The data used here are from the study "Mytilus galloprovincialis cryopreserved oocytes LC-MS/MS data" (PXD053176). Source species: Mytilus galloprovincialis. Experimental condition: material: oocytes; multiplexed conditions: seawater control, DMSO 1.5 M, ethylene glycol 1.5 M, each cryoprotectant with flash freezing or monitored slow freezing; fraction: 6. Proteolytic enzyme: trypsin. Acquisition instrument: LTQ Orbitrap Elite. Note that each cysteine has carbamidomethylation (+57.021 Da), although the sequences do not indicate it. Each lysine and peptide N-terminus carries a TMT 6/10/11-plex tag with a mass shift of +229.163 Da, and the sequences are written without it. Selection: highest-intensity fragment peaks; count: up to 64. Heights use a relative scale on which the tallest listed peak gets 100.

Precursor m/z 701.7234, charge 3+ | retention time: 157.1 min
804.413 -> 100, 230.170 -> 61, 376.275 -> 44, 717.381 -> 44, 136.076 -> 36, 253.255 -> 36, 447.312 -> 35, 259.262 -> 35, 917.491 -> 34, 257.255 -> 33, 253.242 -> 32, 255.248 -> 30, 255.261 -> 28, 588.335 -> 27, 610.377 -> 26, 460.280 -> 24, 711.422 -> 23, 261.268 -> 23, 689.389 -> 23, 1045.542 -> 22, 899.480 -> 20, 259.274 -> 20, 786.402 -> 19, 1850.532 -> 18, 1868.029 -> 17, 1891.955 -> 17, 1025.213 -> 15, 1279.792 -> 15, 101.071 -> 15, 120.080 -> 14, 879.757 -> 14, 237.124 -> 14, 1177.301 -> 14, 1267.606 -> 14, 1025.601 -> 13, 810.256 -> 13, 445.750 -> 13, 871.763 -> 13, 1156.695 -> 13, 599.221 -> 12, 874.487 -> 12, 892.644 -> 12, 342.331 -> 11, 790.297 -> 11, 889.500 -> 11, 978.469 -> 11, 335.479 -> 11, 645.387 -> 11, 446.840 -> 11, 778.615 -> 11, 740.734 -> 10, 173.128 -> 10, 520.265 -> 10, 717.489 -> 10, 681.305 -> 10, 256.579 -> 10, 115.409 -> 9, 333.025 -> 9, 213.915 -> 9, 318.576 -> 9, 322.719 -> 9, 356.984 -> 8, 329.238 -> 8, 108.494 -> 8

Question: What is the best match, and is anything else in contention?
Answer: VMQESIQLAYTYAK, firm

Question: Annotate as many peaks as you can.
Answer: 376.275 = y_1; 447.312 = y_2; 610.377 = y_3; 711.422 = y_4; 874.487 = y_5; 329.238 = b_1; 460.280 = b_2; 588.335 = b_3; 717.381 = b_4; 804.413 = b_5; 917.491 = b_6; 1045.542 = b_7; 786.402 = b_5-H2O; 899.480 = b_6-H2O; 689.389 = a_4; 889.500 = a_6; 101.071 = imm Q; 136.076 = imm Y; 230.170 = intact tag

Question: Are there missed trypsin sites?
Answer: No missed cleavages.

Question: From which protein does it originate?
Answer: endopeptidase La (MGAL_10B003575, A0A8B6GU80), residues 358 to 371.